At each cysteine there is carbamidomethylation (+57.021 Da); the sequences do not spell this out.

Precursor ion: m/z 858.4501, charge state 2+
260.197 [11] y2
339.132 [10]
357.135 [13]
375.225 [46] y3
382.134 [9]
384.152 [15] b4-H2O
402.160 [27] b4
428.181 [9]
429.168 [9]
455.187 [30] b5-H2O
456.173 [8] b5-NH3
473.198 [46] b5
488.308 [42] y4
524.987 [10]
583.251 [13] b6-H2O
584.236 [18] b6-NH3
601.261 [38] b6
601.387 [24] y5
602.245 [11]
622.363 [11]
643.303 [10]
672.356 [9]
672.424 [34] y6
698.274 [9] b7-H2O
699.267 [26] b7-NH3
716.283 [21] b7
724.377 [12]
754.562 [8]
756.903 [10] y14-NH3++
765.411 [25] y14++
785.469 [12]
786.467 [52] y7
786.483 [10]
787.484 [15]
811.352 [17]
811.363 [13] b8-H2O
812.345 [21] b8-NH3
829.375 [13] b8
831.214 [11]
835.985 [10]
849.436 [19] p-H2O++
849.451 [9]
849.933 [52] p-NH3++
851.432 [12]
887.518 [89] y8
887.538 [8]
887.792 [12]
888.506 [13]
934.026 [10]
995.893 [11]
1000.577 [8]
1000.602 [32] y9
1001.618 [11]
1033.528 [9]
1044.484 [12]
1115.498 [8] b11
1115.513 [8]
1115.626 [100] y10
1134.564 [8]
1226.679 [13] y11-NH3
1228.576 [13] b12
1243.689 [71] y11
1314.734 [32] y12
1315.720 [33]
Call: GENTAQDITNALLDIK, probability 0.99
Mods: none; Precursor mass error: +6.9 ppm; Share of listed intensity explained: 73%; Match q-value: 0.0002; Protein: Tubulin-like protein CetZ (NEF87_000709, A0ABY6HLN9); Protein positions: 318-333; Taxon: Candidatus Lokiarchaeum; Neutral mass: 1714.886 Da; Stretches of unproven order: G1-E2, N3-T4, I15-K16

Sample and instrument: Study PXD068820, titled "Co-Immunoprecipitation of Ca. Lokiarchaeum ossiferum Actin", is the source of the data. The specimen is from Candidatus Lokiarchaeum ossiferum. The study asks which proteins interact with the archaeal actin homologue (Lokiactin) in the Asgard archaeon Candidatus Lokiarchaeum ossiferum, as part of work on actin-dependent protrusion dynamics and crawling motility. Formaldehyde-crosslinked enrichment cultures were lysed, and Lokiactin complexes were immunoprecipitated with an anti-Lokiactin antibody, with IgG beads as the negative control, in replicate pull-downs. The sample: material: formaldehyde-crosslinked cell lysate; treatment: anti-Lokiactin antibody pull-down; extract: immunoprecipitation, on-bead digest. Digested with trypsin. MS instrument: timsTOF HT.